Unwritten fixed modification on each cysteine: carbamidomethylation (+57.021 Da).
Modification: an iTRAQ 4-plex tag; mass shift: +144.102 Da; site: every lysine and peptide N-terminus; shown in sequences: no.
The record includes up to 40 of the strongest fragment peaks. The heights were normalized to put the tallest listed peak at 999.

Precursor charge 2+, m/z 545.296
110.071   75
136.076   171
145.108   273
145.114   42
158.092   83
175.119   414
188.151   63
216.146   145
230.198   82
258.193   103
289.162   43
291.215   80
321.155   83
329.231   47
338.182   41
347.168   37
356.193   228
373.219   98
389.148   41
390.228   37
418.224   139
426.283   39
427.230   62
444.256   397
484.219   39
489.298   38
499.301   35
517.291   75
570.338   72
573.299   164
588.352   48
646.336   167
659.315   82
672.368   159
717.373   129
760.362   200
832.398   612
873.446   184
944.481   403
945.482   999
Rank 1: LCVEAPTR (prob. 99%)
Mods: only the fixed ones; Elemental formula: C43[13C]3H80N13[15N]O14S; Calculated mass: 1088.5770 Da; Cleavages seen: 6 of 7; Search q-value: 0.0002; Observed mass: 1088.577 Da
Labelled peaks: 145.108 [cleaved tag] | 158.092 [y1-NH3] | 175.119 [y1] | 230.198 [a1] | 258.193 [b1] | 356.193 [y3-NH3] | 373.219 [y3] | 389.148 [int(CVE)] | 390.228 [a2] | 418.224 [b2] | 427.230 [y4-NH3] | 444.256 [y4] | 489.298 [a3] | 517.291 [b3] | 573.299 [y5] | 646.336 [b4] | 672.368 [y6] | 717.373 [b5] | 832.398 [y7]

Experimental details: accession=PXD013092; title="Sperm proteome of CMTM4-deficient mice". The sample derives from Mus musculus. Pooled sperm proteins reduced with DTT, alkylated with iodoacetamide, trypsin digested overnight, iTRAQ labelled; analysed on a Q Exactive. Sample details: material: sperm; itraq mix: Cmtm4 knockout and wild type. Digest: trypsin. Run on Q Exactive.